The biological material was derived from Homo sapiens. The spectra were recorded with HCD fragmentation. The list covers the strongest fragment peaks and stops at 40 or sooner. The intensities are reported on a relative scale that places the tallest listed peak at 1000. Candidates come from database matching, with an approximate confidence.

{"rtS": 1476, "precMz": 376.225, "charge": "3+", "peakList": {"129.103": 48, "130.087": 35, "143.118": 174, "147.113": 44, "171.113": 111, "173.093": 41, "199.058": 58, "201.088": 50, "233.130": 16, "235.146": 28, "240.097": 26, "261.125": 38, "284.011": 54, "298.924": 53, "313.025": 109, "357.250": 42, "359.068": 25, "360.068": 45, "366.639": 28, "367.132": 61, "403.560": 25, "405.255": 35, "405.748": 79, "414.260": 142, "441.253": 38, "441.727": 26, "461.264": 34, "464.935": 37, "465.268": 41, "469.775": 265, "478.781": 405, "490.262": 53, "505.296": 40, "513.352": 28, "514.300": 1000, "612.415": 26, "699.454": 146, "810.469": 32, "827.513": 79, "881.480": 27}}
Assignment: VAEQSVRPLK, firm
PTMs: none; Theoretical neutral mass: 1125.6506 Da; Explained intensity: 77%; Bond coverage: 8 of 9; From protein: Volume-regulated anion channel subunit LRRC8B (LRRC8B, Q6P9F7); Organism: Homo sapiens; Neutral mass: 1125.653 Da; Order not shown by the fragments: P8-L9
Assignments: 129.103 = y_1-H2O | 130.087 = y_1-NH3 | 143.118 = a_2 | 147.113 = y_1 | 171.113 = b_2 | 173.093 = int. AE-CO | 201.088 = int. AE | 357.250 = y_3 | 405.255 = y_7-H2O²⁺ | 405.748 = y_7-NH3²⁺ | 414.260 = y_7²⁺ | 469.775 = y_8-H2O²⁺ | 478.781 = y_8²⁺ | 505.296 = y_9-H2O²⁺ | 513.352 = y_4 | 514.300 = y_9²⁺ | 612.415 = y_5 | 699.454 = y_6 | 827.513 = y_7